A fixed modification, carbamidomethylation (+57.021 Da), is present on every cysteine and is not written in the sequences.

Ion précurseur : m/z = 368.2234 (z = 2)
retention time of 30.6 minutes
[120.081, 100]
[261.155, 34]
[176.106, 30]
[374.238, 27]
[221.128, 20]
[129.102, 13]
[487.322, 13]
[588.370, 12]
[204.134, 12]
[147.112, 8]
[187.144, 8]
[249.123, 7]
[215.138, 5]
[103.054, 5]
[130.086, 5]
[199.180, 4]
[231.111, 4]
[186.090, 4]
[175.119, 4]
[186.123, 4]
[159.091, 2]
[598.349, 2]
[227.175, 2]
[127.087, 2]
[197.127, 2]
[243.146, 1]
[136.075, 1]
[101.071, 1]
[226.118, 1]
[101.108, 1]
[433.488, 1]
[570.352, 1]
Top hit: FTILGGK (prob. 0.99)
Mods: none
Formula: C35H58N8O9
Error: -0.6 ppm
Intensity explained: 84%
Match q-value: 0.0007
Protein match: ATP-dependent zinc metalloprotease YME1L1 (YME1L1, Q96TA2)
Residues: 364-370
Measured neutral mass: 734.432 Da
Residues the ladder does not order: none
Fragment matches: 147.112 y1 | 204.134 y2 | 261.155 y3 | 374.238 y4 | 487.322 y5 | 588.370 y6 | 249.123 b2 | 129.102 y1-H2O | 130.086 y1-NH3 | 186.123 y2-H2O | 243.146 y3-H2O | 231.111 b2-H2O | 221.128 a2 | 187.144 int(TI-CO) | 197.127 int(TI-H2O) | 199.180 int(IL-CO) | 215.138 int(TI) | 227.175 int(IL) | 101.108 immonium K | 120.081 immonium F

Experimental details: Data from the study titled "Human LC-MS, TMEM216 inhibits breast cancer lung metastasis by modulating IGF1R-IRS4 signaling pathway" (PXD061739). The sample originates from Homo sapiens. The enzyme used for digestion was trypsin. Run on Q Exactive, fragmented with HCD.